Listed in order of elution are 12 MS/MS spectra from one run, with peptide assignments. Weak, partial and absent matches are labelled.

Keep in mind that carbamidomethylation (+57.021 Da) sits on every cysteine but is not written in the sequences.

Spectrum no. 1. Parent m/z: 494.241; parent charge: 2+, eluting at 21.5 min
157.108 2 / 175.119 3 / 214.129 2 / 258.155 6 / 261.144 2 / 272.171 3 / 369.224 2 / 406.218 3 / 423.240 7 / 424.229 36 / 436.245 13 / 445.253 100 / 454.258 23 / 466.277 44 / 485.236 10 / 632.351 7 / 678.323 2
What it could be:
#1 RTPS(+79.97)PPPR: confident
Formula: C39H67N14O14P | Share of listed intensity explained: 81% | Taxon: Homo sapiens | Precursor neutral mass: 986.467 Da
Fragment annotation: y1-H2O+ at 157.108, y1+ at 175.119, b2+ at 258.155, b5-H3PO4++ at 261.144, y2+ at 272.171, y3+ at 369.224, b4-H3PO4+ at 424.229, precursor-H3PO4++ at 445.253, y4+ at 466.277, precursor-H2O++ at 485.236, y6-H3PO4+ at 632.351

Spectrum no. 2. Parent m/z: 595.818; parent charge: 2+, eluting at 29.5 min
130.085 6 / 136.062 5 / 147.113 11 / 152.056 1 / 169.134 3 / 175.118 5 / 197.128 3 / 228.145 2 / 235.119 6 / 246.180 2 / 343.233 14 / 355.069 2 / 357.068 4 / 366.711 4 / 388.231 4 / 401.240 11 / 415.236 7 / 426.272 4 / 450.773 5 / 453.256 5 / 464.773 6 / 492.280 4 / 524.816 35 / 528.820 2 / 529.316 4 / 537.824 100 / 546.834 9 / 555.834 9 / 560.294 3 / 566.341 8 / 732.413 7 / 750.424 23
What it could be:
#1 RAPQITT(+79.97)PVK: fairly confident
#2 RAPQIT(+79.97)TPVK: doubtful
Formula: C49H88N15O17P | Share of listed intensity explained: 27% | Taxon: Homo sapiens | Precursor neutral mass: 1189.621 Da
Fragment annotation (top candidate): y1-NH3+ at 130.085, y1+ at 147.113, b2+ at 228.145, y2+ at 246.180, y3+ at 343.233, y4-H3PO4+ at 426.272, b4+ at 453.256, precursor-H3PO4++ at 546.834, b5+ at 566.341, b7-H3PO4+ at 750.424

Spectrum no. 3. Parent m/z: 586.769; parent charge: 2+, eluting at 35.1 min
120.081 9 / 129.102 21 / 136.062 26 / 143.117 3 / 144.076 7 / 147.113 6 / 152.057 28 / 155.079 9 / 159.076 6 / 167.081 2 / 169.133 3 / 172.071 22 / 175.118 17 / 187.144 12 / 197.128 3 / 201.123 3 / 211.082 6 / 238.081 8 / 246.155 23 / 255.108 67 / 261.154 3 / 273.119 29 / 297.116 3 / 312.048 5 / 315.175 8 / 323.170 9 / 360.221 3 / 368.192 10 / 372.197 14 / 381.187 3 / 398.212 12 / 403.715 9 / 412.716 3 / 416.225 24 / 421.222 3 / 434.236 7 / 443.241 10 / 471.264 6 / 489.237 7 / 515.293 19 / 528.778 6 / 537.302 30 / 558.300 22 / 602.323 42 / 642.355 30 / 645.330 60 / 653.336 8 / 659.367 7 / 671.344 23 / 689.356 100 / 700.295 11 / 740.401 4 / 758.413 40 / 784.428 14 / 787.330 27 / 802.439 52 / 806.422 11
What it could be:
#1 NGTLSSVTS(+79.97)AR: fairly confident
Formula: C43H78N15O21P | Share of listed intensity explained: 49% | Taxon: Homo sapiens | Precursor neutral mass: 1171.523 Da
Fragment annotation: a2+ at 144.076, internal GT at 159.076, b2+ at 172.071, y1+ at 175.118, internal LS at 201.123, y2+ at 246.155, b3-H2O+ at 255.108, b3+ at 273.119, y3-H3PO4+ at 315.175, b4-H2O+ at 368.192, y4-H3PO4+ at 416.225, y5-H3PO4+ at 515.293, y6-H3PO4+ at 602.323, y7-H3PO4+ at 689.356, y6+ at 700.295, y7+ at 787.330, y8-H3PO4+ at 802.439

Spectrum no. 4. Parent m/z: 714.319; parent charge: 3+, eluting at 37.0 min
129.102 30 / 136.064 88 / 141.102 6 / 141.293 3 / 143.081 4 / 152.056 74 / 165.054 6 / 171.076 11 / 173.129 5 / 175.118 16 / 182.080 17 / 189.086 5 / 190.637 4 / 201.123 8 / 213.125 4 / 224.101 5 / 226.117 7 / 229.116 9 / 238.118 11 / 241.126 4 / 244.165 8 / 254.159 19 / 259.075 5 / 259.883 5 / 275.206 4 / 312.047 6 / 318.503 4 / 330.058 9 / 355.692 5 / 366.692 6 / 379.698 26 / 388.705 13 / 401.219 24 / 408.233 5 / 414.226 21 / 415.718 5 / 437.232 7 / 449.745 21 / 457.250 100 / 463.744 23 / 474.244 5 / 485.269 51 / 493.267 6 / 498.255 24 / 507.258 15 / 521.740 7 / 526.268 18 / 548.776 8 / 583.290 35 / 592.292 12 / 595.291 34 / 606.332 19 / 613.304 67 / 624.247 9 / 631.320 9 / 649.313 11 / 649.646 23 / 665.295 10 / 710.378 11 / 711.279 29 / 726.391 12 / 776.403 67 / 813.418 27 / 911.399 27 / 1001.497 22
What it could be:
#1 RPPGPTTS(+79.97)PASTSLSS(+79.97)PGQR: leaning
#2 RPPGPTT(+79.97)SPASTSLSS(+79.97)PGQR: doubtful
Taxon: Homo sapiens | Precursor neutral mass: 2139.935 Da
Fragment annotation (top candidate): y1+ at 175.118, b2+ at 254.159, b8-H3PO4++ at 388.705, b4+ at 408.233, b9-H3PO4++ at 437.232, y4+ at 457.250, b10++ at 521.740, y5-H3PO4+ at 526.268, b6+ at 606.332, y6-H3PO4+ at 613.304, y5+ at 624.247, y6+ at 711.279, y7-H3PO4+ at 726.391, b8-H3PO4+ at 776.403, y8-H3PO4+ at 813.418, y8+ at 911.399, y10-H3PO4+ at 1001.497

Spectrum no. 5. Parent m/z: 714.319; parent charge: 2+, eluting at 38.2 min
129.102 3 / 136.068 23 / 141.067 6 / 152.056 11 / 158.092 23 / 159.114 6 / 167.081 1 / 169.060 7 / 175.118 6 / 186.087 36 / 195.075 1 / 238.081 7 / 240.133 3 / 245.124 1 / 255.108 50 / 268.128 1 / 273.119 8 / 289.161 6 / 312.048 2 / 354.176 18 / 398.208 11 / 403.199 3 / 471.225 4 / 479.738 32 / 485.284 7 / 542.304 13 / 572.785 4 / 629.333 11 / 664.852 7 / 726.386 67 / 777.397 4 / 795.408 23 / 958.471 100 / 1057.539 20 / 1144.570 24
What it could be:
#1 NASVYS(+79.97)PSGPVNR: confident
Formula: C57H91N18O23P | Share of listed intensity explained: 85% | Taxon: Homo sapiens | Precursor neutral mass: 1426.623 Da
Fragment annotation: a2+ at 158.092, b2-NH3+ at 169.060, y1+ at 175.118, b2+ at 186.087, a3+ at 245.124, b3-H2O+ at 255.108, b3+ at 273.119, y2+ at 289.161, b4-H2O+ at 354.176, y8-H3PO4++ at 398.208, y9-H3PO4++ at 479.738, y4+ at 485.284, y5+ at 542.304, y11-H3PO4++ at 572.785, y6+ at 629.333, y7+ at 726.386, y8-H3PO4+ at 795.408, y9-H3PO4+ at 958.471, y10-H3PO4+ at 1057.539, y11-H3PO4+ at 1144.570

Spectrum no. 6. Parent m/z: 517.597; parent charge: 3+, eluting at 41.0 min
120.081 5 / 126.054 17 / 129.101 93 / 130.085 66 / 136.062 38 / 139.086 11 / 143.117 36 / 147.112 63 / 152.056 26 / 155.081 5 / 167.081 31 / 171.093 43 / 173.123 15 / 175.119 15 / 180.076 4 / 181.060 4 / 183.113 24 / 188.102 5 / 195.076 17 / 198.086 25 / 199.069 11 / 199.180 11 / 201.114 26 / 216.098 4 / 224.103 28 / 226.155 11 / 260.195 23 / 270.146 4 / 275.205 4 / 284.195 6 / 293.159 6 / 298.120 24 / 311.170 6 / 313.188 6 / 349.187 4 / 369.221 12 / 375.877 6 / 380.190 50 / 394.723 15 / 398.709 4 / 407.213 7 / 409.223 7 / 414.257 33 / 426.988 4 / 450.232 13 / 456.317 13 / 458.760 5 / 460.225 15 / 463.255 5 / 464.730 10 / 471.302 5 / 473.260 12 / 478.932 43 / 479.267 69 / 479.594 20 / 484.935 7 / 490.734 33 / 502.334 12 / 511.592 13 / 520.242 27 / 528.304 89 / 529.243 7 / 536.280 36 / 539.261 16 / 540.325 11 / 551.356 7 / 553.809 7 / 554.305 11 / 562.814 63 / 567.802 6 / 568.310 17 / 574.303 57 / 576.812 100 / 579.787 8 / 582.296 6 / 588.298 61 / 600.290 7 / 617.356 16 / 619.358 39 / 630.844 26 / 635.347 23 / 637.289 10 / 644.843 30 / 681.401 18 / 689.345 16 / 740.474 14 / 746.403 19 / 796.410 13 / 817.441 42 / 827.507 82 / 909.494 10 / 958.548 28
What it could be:
#1 QSLS(+79.97)PMSQRPVLK: confident
Formula: C63H112N19O22PS | Share of listed intensity explained: 34% | Taxon: Homo sapiens | Precursor neutral mass: 1549.769 Da
Fragment annotation: y1-H2O+ at 129.101, y1-NH3+ at 130.085, y1+ at 147.112, a2+ at 188.102, b2-H2O+ at 198.086, b2-NH3+ at 199.069, b2+ at 216.098, y2+ at 260.195, b3-H2O+ at 311.170, y7++ at 414.257, y4+ at 456.317, precursor-H3PO4+++ at 484.935, precursor-H2O+++ at 511.592, y9++ at 528.304, y10-H3PO4++ at 562.814, internal PMSQR at 600.290, y11-H3PO4++ at 619.358, b11-H2O++ at 637.289, y6+ at 740.474, y7+ at 827.507, y8+ at 958.548

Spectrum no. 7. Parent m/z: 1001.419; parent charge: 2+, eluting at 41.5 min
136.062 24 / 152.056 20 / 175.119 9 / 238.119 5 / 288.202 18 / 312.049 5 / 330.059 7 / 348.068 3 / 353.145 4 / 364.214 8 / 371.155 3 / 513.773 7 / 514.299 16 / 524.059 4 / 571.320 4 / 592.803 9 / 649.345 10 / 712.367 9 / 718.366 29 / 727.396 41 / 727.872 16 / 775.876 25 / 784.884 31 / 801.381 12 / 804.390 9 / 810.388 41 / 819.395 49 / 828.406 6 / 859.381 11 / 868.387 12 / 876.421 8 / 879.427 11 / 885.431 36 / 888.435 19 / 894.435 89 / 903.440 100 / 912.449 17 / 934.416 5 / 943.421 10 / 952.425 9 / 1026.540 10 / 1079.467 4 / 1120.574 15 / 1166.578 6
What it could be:
#1 APS(+79.97)DS(+79.97)SLGTPSDGRPELR: tentative
#2 APS(+79.97)DSS(+79.97)LGTPSDGRPELR: doubtful
#3 APSDS(+79.97)S(+79.97)LGTPSDGRPELR: doubtful
Taxon: Homo sapiens | Precursor neutral mass: 2000.823 Da
Fragment annotation (top candidate): y1+ at 175.119, b3-H3PO4+ at 238.119, y2+ at 288.202, b4-H3PO4+ at 353.145, y9++ at 513.773, y4+ at 514.299, y11++ at 592.803, y12++ at 649.345, y15-H3PO4++ at 784.884, y16-H3PO4++ at 868.387, y8-NH3+ at 912.449, precursor-H3PO4++ at 952.425, y9+ at 1026.540

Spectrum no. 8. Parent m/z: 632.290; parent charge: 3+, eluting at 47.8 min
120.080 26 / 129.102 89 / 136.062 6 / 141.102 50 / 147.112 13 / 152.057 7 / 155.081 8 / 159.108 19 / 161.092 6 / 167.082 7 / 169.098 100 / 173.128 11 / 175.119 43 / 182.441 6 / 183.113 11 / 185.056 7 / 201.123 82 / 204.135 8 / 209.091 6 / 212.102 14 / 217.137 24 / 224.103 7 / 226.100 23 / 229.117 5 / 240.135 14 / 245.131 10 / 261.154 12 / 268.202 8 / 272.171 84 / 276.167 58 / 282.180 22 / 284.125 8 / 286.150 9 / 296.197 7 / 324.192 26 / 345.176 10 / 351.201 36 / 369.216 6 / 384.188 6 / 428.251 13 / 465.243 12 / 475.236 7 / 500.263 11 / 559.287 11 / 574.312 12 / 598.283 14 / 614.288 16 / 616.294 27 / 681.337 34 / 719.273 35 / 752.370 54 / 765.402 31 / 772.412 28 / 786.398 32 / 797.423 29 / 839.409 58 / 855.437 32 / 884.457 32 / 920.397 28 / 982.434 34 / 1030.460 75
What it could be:
#1 KTDPSSLGATSAS(+79.97)FNFGK: confident
Formula: C79H124N21O31P | Share of listed intensity explained: 27% | Taxon: Homo sapiens | Precursor neutral mass: 1893.848 Da
Fragment annotation: imm(F) at 120.080, y1-H2O+ at 129.102, y1+ at 147.112, y2+ at 204.135, b3+ at 345.176, y3+ at 351.201, y4+ at 465.243, b6-H2O+ at 598.283, b6+ at 616.294, y6-H3PO4+ at 681.337, y7-H3PO4+ at 752.370, b8+ at 786.398, y8-H3PO4+ at 839.409

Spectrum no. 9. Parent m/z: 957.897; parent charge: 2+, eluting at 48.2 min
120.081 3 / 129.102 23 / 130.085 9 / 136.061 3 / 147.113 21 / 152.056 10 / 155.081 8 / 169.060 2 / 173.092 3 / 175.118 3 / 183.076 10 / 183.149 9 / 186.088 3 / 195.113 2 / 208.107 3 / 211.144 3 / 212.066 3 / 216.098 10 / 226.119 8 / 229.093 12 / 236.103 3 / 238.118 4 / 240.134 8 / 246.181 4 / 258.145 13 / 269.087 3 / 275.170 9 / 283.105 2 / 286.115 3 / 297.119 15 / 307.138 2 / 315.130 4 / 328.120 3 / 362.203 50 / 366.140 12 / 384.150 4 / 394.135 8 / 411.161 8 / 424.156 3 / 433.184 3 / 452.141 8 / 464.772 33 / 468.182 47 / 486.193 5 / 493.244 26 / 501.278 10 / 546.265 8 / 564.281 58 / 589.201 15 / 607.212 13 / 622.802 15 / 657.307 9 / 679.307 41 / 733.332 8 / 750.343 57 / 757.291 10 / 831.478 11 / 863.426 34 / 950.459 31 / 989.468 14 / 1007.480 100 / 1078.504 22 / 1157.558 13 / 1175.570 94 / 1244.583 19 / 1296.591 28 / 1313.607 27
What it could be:
#1 EANNGSS(+79.97)PAGSLADAMSQK: confident
Formula: C72H120N23O34PS | Share of listed intensity explained: 72% | Taxon: Homo sapiens | Precursor neutral mass: 1913.779 Da
Fragment annotation: y1-H2O+ at 129.102, y1-NH3+ at 130.085, y1+ at 147.113, a2+ at 173.092, b2-H2O+ at 183.076, internal AN at 186.088, internal SQ at 216.098, internal PAG at 226.119, internal NN at 229.093, y2-NH3+ at 258.145, y2+ at 275.170, internal NNG at 286.115, b3-H2O+ at 297.119, b3+ at 315.130, y3+ at 362.203, b4-H2O+ at 411.161, b5-H2O+ at 468.182, b5+ at 486.193, y4+ at 493.244, y5-H2O+ at 546.265, y5+ at 564.281, y13-H3PO4++ at 622.802, y6+ at 679.307, y7+ at 750.343, y8+ at 863.426, y9+ at 950.459, y10-H2O+ at 989.468, y10+ at 1007.480, y12-H2O+ at 1157.558, y12+ at 1175.570, y13-H3PO4+ at 1244.583

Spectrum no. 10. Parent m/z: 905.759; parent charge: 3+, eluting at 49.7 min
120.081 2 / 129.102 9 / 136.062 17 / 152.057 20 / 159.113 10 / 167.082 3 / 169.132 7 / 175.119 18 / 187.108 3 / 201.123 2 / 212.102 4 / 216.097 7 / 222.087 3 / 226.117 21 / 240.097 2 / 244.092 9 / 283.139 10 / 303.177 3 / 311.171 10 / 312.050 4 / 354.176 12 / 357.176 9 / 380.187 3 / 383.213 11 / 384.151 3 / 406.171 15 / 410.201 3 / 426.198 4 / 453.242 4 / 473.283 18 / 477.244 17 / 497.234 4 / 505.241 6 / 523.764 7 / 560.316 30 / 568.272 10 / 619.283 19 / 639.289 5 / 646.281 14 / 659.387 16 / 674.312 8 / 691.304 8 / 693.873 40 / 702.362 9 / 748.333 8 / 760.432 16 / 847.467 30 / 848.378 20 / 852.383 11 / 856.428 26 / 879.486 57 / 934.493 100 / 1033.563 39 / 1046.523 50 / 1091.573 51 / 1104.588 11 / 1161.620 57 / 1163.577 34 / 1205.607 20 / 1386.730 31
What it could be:
#1 S(+79.97)SSLSAANTSQTNPQGAVSSTVSGLQR: doubtful
#2 SSSLS(+79.97)AANTSQTNPQGAVSSTVSGLQR: doubtful
#3 SSS(+79.97)LSAANTSQTNPQGAVSSTVSGLQR: doubtful
#4 SS(+79.97)SLSAANTSQTNPQGAVSSTVSGLQR: doubtful
Taxon: Homo sapiens | Precursor neutral mass: 2714.255 Da
Fragment annotation (top candidate): internal VS-CO at 159.113, y1+ at 175.119, internal VS at 187.108, internal SL at 201.123, internal NP at 212.102, internal NT at 216.097, internal PQ at 226.117, b3-H3PO4+ at 244.092, internal PQG at 283.139, y2+ at 303.177, internal PQGA at 354.176, b4-H3PO4+ at 357.176, internal PQGAV at 453.242, y4+ at 473.283, y5+ at 560.316, y6+ at 659.387, y14++ at 693.873, y7+ at 760.432, y8+ at 847.467, y9+ at 934.493, y10+ at 1033.563, y11+ at 1104.588, y12+ at 1161.620, y14+ at 1386.730

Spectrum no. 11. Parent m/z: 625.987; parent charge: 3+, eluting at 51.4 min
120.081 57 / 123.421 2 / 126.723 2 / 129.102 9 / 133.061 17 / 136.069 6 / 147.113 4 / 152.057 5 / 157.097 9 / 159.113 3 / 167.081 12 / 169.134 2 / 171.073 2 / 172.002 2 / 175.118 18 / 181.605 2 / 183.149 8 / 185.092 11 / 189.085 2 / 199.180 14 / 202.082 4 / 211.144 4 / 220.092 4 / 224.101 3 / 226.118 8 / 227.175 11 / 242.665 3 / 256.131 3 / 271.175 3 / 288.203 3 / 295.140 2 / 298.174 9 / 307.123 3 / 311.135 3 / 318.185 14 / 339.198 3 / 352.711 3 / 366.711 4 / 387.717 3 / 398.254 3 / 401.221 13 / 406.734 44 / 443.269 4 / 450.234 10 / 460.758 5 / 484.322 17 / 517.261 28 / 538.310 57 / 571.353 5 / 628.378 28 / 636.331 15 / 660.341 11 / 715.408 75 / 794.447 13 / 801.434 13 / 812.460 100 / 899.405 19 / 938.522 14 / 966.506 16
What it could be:
#1 GALRAS(+79.97)PPSFPSGSPVLR: confident
Formula: C80H131N24O26P | Share of listed intensity explained: 67% | Taxon: Homo sapiens | Precursor neutral mass: 1874.939 Da
Fragment annotation: imm(F) at 120.081, internal PS-CO at 157.097, internal PS-H2O at 167.081, y1+ at 175.118, internal PS at 185.092, y4++ at 242.665, y2-NH3+ at 271.175, y2+ at 288.203, b7-H3PO4++ at 318.185, b8-H3PO4++ at 366.711, b4+ at 398.254, y8++ at 406.734, y4+ at 484.322, b6-H3PO4+ at 538.310, y5+ at 571.353, y6+ at 628.378, y7+ at 715.408, y8-H2O+ at 794.447, y8+ at 812.460, b9-H2O+ at 899.405, b10-H3PO4+ at 966.506

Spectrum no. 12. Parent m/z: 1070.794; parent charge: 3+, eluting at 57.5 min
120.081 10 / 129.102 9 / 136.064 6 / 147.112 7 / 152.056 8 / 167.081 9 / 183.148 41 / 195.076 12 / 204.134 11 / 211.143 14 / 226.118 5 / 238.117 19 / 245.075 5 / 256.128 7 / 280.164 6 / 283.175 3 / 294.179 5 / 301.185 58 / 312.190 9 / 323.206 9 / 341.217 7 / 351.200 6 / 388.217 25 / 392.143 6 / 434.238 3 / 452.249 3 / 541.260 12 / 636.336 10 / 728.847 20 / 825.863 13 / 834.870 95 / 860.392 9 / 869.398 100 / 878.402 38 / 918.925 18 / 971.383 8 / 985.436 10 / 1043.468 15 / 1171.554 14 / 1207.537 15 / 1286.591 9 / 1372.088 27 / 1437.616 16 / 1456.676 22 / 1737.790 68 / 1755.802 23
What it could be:
#1 ASPITNDGEDEFVPS(+79.97)DGLDKDEYTFSPGK: leaning
#2 AS(+79.97)PITNDGEDEFVPSDGLDKDEYTFSPGK: doubtful
Taxon: Homo sapiens | Precursor neutral mass: 3209.360 Da
Fragment annotation (top candidate): imm(F) at 120.081, y1-H2O+ at 129.102, y1+ at 147.112, internal PI-CO at 183.148, y2+ at 204.134, internal PI at 211.143, b3-H2O+ at 238.117, internal ED at 245.075, b3+ at 256.128, y3-H2O+ at 283.175, internal PIT-H2O at 294.179, y3+ at 301.185, internal PIT at 312.190, b4-H2O+ at 351.200, y4+ at 388.217, internal DEF at 392.143, b5-H2O+ at 452.249, internal PITND at 541.260, y6+ at 636.336, y13++ at 728.847, y16-H3PO4++ at 869.398, y17-H3PO4++ at 918.925, y9+ at 1043.468, y10+ at 1171.554, y22-H3PO4++ at 1207.537, y11+ at 1286.591, y13+ at 1456.676, y16-H3PO4+ at 1737.790

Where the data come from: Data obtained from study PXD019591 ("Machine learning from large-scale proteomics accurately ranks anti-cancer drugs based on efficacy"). Species of origin: Homo sapiens. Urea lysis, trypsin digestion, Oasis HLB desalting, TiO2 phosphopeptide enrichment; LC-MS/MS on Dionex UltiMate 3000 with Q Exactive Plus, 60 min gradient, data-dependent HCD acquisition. Sample conditions: material: cancer cell line. Digest: trypsin. Acquisition was done on Q Exactive Plus.